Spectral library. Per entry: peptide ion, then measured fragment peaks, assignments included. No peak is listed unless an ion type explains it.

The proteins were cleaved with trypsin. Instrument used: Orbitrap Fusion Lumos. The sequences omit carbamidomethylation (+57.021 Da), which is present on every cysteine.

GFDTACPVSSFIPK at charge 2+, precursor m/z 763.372
129.102 14 y1-H2O
133.043 15 Imm-C(cam)
147.113 15 y1
169.134 13 internal PV-CO
177.102 62 a2
197.129 12 internal PV
199.072 11 internal DT-H2O
205.097 37 b2
217.082 22 internal DT
226.155 16 y2-H2O
244.166 100 y2
284.161 23 internal PVS
304.130 12 internal SSF-H2O
320.125 28 b3
322.140 15 internal SSF
357.159 23 internal CPV
357.250 13 y3
371.192 12 internal PVSS
403.161 16 b4-H2O
421.174 15 b4
474.199 15 b5-H2O
492.210 15 b5
518.262 54 internal PVSSF
631.344 45 internal PVSSFI
678.384 19 y6
874.503 96 y8
1034.528 46 y9
1105.568 19 y10
Match confidence: near certain

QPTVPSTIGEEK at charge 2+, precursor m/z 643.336
129.102 16 y1-H2O
147.113 15 y1
208.108 11 b2-H2O
258.145 12 y2-H2O
276.156 9 y2
310.140 11 b3-NH3
462.219 16 y4
676.353 9 y6
763.385 12 y7
860.437 100 y8
992.496 16 b10-H2O
1060.553 9 y10
Match confidence: near certain

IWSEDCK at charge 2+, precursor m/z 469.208
129.102 58 y1-H2O
130.086 15 y1-NH3
147.113 37 y1
272.175 32 a2
307.144 68 y2
332.110 12 internal SED
422.169 20 y3
638.243 100 y5
824.325 51 y6
Match confidence: near certain

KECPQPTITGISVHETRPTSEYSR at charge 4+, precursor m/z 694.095
171.113 3 internal GI
175.119 4 y1
226.119 7 internal PQ
418.176 6 b3
425.215 4 y3
626.259 3 b5-NH3
643.286 24 b5
823.378 13 b7-H2O
839.388 12 y7
841.386 15 b7
954.469 5 b8
1079.504 5 y9-NH3
1096.533 15 y9
1112.533 6 b10
1208.550 5 y10-NH3
1225.576 12 y10
1345.607 10 y11-NH3
1362.636 44 y11
1461.705 18 y12
1530.719 3 y13-H2O
1548.735 63 y13
1661.818 12 y14
1700.819 6 y15-H2O
1718.839 63 y15
1801.864 8 y16-H2O
1819.886 100 y16
1914.953 6 y17-H2O
1932.973 27 y17
2034.014 17 y18
2113.044 11 y19-H2O
2131.066 39 y19
Match confidence: near certain